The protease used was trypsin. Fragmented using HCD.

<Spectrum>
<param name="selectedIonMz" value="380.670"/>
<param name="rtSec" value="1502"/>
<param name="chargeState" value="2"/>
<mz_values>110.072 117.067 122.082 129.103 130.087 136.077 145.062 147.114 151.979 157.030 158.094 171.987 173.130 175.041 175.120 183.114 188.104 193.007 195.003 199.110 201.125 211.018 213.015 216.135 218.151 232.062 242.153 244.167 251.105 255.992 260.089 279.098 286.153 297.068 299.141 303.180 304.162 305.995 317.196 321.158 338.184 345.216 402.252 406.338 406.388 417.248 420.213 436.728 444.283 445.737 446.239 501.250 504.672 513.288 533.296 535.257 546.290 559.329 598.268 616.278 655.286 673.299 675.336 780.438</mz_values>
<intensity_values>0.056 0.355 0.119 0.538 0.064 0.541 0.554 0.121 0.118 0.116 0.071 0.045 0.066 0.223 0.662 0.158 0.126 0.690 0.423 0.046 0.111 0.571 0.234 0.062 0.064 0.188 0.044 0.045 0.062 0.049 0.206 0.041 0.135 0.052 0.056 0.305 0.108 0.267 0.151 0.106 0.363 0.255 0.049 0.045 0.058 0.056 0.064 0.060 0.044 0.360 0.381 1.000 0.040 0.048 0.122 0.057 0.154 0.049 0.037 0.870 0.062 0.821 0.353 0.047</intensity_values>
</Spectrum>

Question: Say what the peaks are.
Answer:
y1 +R 175.120
y2 +Y 338.184
y3 +Y 501.250
y4 +D 616.278
y5 +G 673.299
b2 +SG 145.062
b3 +D 260.089
y1-NH3 158.094
y2-NH3 321.158
y4-H2O 598.268
y5-H2O 655.286
a2 117.067
DY-CO internal 251.105
DY internal 279.098
Y immonium 136.077

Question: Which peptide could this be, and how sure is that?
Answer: SGDYYR (98%)

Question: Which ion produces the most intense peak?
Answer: That's y3 at m/z 501.250, in other words the last 3 residues (YYR), charge 1+.

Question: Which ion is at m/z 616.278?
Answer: m/z 616.278, ion y4, the last 4 residues (DYYR), charge 1+.

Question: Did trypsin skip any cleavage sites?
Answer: No.